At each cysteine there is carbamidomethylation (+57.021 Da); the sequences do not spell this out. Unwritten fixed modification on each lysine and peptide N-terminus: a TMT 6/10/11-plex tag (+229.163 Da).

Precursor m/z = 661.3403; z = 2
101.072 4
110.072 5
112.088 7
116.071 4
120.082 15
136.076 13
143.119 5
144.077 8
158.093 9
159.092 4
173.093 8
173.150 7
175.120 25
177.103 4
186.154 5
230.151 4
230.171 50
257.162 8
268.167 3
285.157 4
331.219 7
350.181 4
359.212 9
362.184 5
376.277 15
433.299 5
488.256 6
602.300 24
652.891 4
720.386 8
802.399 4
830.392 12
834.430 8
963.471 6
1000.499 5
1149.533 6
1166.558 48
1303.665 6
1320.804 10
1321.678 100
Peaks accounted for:
- y1, 175.120
- y6, 720.386
- y7, 834.430
- y8, 963.471
- b1, 359.212
- b2, 488.256
- b3, 602.300
- b5, 830.392
- b7, 1000.499
- y1-NH3, 158.093
- y3-NH3, 362.184
- a1, 331.219
- a5, 802.399
- precursor, 1321.678
- immonium R-NH3, 112.088
- immonium F, 120.082
- whole tag, 230.171
Match: EENPMLGFR - very high
Elemental formula: C55[13C]4H93N14[15N]O17S; Calculated mass: 1320.6699 Da; Mass error: -2.9 ppm; Cleavages seen: 6 of 8; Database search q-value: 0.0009; Observed mass: 1320.666 Da; Cleavage: one end was not made by the enzyme

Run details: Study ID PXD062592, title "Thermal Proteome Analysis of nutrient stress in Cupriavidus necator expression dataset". Origin (species): Cupriavidus necator H16. Enzymatic digestion was performed using trypsin. Source instrument: Q Exactive. Multiply charged fragments may be listed at their singly charged m/z, since the data were charge-deconvoluted.